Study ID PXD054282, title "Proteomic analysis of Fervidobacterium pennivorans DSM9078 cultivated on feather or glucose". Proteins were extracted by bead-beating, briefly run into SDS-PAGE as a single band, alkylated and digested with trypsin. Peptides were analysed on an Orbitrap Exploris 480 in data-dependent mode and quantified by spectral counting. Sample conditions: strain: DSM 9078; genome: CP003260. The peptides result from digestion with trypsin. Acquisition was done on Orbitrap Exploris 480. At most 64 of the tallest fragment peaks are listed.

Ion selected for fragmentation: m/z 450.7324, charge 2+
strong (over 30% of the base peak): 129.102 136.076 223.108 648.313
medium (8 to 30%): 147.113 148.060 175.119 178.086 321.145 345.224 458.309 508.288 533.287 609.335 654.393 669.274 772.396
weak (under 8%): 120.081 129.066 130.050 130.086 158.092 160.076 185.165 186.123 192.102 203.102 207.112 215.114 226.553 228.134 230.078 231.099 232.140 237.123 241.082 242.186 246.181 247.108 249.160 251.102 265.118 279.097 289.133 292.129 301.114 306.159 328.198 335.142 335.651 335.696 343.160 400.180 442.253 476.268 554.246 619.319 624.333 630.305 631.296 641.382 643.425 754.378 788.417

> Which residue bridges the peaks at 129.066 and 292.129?
gap=163.063; residue=tyrosine (Y); residue mass=163.063

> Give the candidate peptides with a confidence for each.
GAYTYIGR, 0.99

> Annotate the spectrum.
  129.066 b2
  136.076 Y immonium
  158.092 y1-NH3
  175.119 y1
  215.114 y2-NH3
  232.140 y2
  292.129 b3
  328.198 y3-NH3
  345.224 y3
  508.288 y4
  609.335 y5
  772.396 y6